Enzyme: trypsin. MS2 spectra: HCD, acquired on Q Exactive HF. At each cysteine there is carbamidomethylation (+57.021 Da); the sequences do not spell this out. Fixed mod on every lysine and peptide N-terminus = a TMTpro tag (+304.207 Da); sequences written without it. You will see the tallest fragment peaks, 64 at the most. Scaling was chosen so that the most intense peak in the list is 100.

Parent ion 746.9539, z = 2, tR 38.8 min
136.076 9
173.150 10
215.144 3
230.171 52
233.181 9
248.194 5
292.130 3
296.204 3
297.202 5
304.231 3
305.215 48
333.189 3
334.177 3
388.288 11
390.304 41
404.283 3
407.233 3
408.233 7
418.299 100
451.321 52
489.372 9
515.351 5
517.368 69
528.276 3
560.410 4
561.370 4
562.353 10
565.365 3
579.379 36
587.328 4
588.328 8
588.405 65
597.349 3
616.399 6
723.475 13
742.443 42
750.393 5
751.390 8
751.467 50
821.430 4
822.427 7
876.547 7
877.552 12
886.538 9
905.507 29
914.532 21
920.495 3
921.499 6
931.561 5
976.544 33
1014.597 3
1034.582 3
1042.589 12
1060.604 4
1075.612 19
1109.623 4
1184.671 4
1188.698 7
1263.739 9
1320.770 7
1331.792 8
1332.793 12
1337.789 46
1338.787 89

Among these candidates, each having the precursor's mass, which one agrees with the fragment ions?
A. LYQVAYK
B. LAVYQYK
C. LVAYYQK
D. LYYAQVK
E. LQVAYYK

Answer: C

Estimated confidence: confident, 99%
Explained peaks:
m/z 136.076: Y immonium
m/z 292.130: int. YQ
m/z 305.215: whole tag
m/z 334.177: int. VAY
m/z 390.304: a1
m/z 418.299: b1
m/z 451.321: y1
m/z 489.372: a2
m/z 517.368: b2
m/z 560.410: a3
m/z 561.370: y2-H2O
m/z 562.353: y2-NH3
m/z 579.379: y2
m/z 588.405: b3
m/z 723.475: a4
m/z 742.443: y3
m/z 751.467: b4
m/z 886.538: a5
m/z 905.507: y4
m/z 914.532: b5
m/z 976.544: y5
m/z 1014.597: a6
m/z 1042.589: b6
m/z 1075.612: y6